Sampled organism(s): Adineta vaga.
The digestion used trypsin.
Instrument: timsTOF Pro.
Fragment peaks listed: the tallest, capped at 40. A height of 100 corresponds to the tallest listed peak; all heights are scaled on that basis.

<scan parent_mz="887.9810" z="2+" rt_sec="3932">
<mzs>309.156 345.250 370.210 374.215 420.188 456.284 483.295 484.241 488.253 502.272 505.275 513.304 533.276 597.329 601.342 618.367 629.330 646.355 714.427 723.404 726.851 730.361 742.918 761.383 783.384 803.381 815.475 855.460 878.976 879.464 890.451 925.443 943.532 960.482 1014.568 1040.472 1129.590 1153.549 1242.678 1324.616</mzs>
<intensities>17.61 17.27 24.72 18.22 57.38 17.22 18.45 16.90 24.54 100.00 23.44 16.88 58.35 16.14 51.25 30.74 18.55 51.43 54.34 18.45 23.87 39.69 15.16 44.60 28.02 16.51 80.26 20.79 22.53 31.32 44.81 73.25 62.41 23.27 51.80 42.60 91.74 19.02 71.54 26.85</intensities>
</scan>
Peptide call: YGAQLLDAQTLVQQAR
Match confidence: 0.99
Modified residues: none
Calculated mass: 1773.9373 Da
Cleavages seen: 10 of 15
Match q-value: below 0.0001
Neutral mass: 1773.947 Da
Assignments:
y3+ +QAR 374.215
y4+ +Q 502.272
y5+ +V 601.342
y6+ +L 714.427
y7+ +T 815.475
y8+ +Q 943.532
y9+ +A 1014.568
y10+ +D 1129.590
y11+ +L 1242.678
b4+ 420.188
b5+ +L 533.276
b6+ +L 646.355
b7+ +D 761.383
b9+ +AQ 960.482
b6-NH3+ 629.330
a5+ 505.275
parent-H2O++ 878.976
parent-NH3++ 879.464
GAQL internal 370.210